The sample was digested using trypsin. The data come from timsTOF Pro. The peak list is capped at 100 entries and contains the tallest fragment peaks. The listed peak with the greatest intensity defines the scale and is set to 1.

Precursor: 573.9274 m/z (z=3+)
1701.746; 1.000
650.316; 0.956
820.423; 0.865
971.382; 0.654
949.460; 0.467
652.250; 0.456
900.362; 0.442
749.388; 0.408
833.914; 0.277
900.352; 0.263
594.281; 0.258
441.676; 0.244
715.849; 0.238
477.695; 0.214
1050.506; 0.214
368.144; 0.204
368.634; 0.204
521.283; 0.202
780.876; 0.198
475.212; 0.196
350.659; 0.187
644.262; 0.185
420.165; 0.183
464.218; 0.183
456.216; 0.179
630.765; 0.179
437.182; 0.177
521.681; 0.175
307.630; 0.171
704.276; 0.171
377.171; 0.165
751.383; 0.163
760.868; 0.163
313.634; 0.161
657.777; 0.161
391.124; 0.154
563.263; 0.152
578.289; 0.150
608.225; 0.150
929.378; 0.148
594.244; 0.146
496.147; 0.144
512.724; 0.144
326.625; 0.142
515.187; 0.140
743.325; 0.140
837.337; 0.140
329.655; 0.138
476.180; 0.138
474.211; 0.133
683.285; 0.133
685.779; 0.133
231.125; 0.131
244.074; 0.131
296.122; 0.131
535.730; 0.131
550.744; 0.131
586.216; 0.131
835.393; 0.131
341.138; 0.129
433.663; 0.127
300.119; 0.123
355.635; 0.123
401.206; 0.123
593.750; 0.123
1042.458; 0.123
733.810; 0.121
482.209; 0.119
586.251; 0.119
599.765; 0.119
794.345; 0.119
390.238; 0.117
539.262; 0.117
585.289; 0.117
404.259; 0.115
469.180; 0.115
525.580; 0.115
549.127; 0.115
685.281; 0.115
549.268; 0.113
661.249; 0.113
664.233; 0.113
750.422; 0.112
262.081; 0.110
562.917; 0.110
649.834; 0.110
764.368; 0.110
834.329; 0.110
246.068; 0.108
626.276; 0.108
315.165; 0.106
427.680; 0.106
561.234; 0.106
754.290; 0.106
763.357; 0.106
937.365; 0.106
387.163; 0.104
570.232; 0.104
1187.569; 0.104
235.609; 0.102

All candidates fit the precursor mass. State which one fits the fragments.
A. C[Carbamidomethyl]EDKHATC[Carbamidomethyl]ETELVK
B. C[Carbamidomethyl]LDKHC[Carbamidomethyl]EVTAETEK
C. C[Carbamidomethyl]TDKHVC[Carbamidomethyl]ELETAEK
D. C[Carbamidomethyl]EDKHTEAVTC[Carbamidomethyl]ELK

D, that is, C[Carbamidomethyl]EDKHTEAVTC[Carbamidomethyl]ELK. Looking at matched b and y ions, we get 4 for A, 1 for B, 1 for C and 13 for D.

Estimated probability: 0.99
Ion assignments: y4+ (549.268) | y5+ (650.316) | y6+ (749.388) | y7+ (820.423) | y8+ (949.460) | y9+ (1050.506) | y10+ (1187.569) | y10++ (594.281) | y12++ (715.849) | b7+ (900.352) | b8+ (971.382) | b9++ (535.730) | b10++ (586.251) | y10-H2O++ (585.289) | y11-NH3++ (649.834) | b4-H2O+ (515.187) | b5-H2O+ (652.250) | b5-H2O++ (326.625) | b6-NH3+ (754.290) | b7-H2O++ (441.676) | a2+ (262.081) | int. TC[Carbamidomethyl]E (391.124)